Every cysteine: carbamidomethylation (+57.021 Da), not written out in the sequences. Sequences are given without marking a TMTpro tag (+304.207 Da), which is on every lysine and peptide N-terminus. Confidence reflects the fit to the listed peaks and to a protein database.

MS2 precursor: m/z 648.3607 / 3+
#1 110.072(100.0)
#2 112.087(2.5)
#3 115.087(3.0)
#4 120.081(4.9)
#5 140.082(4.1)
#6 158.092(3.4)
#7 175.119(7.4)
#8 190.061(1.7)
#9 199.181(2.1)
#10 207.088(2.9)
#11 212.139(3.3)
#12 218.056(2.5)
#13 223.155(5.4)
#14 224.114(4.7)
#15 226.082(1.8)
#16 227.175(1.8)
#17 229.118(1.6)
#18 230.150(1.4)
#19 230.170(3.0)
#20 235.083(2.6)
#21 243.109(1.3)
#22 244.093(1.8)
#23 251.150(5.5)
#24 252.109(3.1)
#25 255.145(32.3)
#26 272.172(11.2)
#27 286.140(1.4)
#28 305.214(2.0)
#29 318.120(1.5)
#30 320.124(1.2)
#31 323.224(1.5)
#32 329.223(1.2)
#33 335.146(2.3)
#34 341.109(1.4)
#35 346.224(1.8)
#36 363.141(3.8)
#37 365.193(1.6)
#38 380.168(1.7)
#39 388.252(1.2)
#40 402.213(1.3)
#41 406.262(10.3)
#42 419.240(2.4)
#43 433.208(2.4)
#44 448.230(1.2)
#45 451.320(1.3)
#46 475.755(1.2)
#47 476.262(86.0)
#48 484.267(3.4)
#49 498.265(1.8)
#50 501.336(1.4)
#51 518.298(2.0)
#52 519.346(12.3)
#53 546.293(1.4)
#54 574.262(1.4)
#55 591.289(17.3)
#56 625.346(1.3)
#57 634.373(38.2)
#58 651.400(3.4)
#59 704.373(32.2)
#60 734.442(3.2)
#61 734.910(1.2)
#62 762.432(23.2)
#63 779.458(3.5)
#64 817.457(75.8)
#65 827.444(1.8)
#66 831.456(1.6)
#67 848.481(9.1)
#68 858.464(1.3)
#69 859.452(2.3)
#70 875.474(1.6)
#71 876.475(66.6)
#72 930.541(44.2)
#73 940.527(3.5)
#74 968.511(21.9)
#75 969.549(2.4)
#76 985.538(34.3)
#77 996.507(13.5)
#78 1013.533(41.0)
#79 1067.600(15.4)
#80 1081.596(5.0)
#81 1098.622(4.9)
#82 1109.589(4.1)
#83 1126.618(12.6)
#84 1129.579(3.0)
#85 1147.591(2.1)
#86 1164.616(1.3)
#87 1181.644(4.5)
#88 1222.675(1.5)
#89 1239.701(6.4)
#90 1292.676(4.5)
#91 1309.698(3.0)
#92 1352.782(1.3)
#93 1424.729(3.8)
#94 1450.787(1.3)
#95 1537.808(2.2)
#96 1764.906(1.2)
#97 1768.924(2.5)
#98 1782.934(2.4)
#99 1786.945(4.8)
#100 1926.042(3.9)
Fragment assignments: y1 +R 175.12; y2 +P 272.17; y3 +F 419.24; y4 +G 476.26; y5 +D 591.29; y6 +L 704.37; y7 +L 817.46; y8 +L 930.54; y9 +H 1067.60; y10 +N 1181.64; y11 +Q 1309.70; y12 +D 1424.73; y13 +L 1537.81; b1 +T 406.26; b2 +L 519.35; b3 +D 634.37; b4 +Q 762.43; b5 +N 876.48; b6 +H 1013.53; b7 +L 1126.62; b8 +L 1239.70; b9 +L 1352.78; y1-NH3 158.09; y2-NH3 255.15; y3-NH3 402.21; y5-NH3 574.26; y10-NH3 1164.62; y11-NH3 1292.68; b2-H2O 501.34; b5-H2O 858.46; b5-NH3 859.45; b6-NH3 996.51; b6-H2O²⁺ 498.27; b7-NH3 1109.59; b8-NH3 1222.68; b10-NH3 1450.79; b12-H2O²⁺ 827.44; a4 734.44; a5 848.48; a6 985.54; a7 1098.62; internal LL-CO 199.18; internal HL-CO 223.16; internal NH-CO 224.11; internal LL 227.18; internal LD 229.12; internal QN 243.11; internal DQ 244.09; internal HL 251.15; internal NH 252.11; internal LDG 286.14; internal DGF 320.12; internal NHL 365.19; internal QNH 380.17; internal LDGF 433.21; Imm-H 110.07; Imm-R-NH3 112.09; Imm-F 120.08; cleaved tag 305.21
ID: TLDQNHLLLDGFPR - 99%
Chemical formula: C81[13C]7H140N22[15N]2O25 | Theoretical neutral mass: 1942.0597 Da | Precursor mass error: +0.3 ppm | Intensity explained: 87% | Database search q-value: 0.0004 | Protein match: GTP:AMP phosphotransferase AK3, mitochondrial (AK3, A0A9F2R087) | Location: 81-94 | Organism: Python bivittatus | Precursor neutral mass: 1942.060 Da | Residues whose order the peaks leave open: none

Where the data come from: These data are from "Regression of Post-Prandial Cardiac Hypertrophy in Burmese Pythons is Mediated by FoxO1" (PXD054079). organism=Python bivittatus. Conditions of this sample: material: heart ventricle tissue; mixed: pooled feeding timepoints (TMT multiplex). Cleaved with trypsin. Tandem mass spectra were obtained on Q Exactive HF-X. Multiply charged fragments may be listed at their singly charged m/z, since the data were charge-deconvoluted.